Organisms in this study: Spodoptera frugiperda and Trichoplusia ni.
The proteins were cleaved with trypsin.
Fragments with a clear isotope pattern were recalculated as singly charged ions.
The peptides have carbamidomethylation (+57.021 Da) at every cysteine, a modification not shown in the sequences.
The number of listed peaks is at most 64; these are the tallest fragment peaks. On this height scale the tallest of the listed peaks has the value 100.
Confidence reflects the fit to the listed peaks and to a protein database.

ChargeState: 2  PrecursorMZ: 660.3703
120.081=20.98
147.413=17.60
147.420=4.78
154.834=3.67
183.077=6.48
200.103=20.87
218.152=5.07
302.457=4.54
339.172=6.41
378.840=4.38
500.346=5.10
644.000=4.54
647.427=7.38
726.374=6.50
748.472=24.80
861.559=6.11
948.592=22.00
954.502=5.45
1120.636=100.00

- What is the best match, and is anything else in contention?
  AQGDSITFLIVR
Posterior probability: 0.99

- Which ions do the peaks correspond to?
  120.081: F immonium; 183.077: b(2)-17; 200.103: b(2); 647.427: y(5); 748.472: y(6); 861.559: y(7); 948.592: y(8); 1120.636: y(10)

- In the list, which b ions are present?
  b2.

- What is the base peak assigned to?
  Identity of m/z 1120.636: y(10) - the last 10 residues (GDSITFLIVR), charge 1+.

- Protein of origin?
  Carbohydrate sulfotransferase (LOC118266339, A0A9R0EHU3, Spodoptera frugiperda), residues 191 to 202 (shared; other genes: 2).

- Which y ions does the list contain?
  y5, y6, y7, y8 and y10.